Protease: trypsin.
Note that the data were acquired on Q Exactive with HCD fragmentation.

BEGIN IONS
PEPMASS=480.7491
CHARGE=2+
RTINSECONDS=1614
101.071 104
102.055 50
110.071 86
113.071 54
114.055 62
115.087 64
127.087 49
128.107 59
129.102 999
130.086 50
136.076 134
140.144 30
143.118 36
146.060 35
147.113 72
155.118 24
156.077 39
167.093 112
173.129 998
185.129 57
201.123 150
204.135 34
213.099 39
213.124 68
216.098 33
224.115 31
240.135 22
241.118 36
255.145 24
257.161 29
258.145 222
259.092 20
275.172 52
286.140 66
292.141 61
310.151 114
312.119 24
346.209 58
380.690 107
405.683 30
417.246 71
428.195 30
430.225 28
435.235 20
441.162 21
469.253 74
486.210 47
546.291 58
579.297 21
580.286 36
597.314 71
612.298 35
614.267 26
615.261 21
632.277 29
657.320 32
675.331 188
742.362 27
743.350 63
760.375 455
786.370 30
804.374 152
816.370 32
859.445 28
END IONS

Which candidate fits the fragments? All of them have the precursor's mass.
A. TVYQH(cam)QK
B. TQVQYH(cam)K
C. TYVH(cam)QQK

The answer is TVYQH(cam)QK, option A.

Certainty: 90%
Marked peaks: 129.102 -> y1-H2O, 173.129 -> a2, 760.375 -> y5, 258.145 -> y2-NH3, 201.123 -> b2, 136.076 -> imm Y, 380.690 -> y5²⁺, 101.071 -> imm Q, 110.071 -> imm H, 469.253 -> y3, 147.113 -> y1, 597.314 -> y4, 743.350 -> y5-NH3, 275.172 -> y2, 130.086 -> y1-NH3, 486.210 -> internal YQH(cam), 580.286 -> y4-NH3, 257.161 -> y2-H2O, 430.225 -> y6²⁺, 859.445 -> y6, 614.267 -> internal YQH(cam)Q, 579.297 -> y4-H2O